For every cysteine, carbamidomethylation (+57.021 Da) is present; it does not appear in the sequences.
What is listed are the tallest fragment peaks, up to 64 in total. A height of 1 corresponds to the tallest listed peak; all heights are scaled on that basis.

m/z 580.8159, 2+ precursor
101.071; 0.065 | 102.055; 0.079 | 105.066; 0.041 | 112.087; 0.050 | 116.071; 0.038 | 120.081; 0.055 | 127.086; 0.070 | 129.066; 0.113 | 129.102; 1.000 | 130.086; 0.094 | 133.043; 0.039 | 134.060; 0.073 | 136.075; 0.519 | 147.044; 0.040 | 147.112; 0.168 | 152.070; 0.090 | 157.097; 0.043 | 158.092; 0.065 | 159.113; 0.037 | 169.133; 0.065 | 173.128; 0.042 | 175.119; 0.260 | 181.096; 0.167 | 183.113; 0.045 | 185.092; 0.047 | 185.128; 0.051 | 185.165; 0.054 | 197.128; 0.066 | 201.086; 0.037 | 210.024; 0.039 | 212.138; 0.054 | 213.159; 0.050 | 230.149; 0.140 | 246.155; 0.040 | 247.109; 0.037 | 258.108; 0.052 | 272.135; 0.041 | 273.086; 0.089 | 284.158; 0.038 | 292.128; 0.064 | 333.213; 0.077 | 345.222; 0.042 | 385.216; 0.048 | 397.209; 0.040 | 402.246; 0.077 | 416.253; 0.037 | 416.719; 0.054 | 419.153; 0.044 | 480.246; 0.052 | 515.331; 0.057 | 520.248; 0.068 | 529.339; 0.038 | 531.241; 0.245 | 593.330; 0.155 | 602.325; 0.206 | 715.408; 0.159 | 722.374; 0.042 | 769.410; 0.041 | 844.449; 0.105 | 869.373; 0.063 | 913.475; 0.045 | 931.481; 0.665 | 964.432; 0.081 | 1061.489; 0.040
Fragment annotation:
175.119,y_1 +R
402.246,y_3 +LN
602.325,y_5 +AE
715.408,y_6 +I
844.449,y_7 +E
931.481,y_8 +S
230.149,b_2 +TK
158.092,y_1-NH3
272.135,y_2-NH3
385.216,y_3-NH3
913.475,y_8-H2O
212.138,b_2-H2O
102.055,imm E
112.087,imm R-NH3
Peptide call: TKSEIAELNR
Posterior probability: 99%
Chemical formula: C48H85N15O18
Calculated mass: 1159.6197 Da
Share of listed intensity explained: 30%
Cleavages seen: 6 of 9
From protein: Keratin, type II cytoskeletal 4 (KRT4, P19013)
Protein positions: 351-360
Taxon: Homo sapiens
Precursor neutral mass: 1159.617 Da
Peptide ends: one end was not made by the enzyme
Order taken from the database: T1-K2, A6-E7, L8-N9

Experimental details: Species listed for the study: Mycobacterium tuberculosis and Homo sapiens. Conditions of this sample: extract: FASP tryptic digest. The protease used was trypsin. Spectra were recorded on Q Exactive using HCD fragmentation.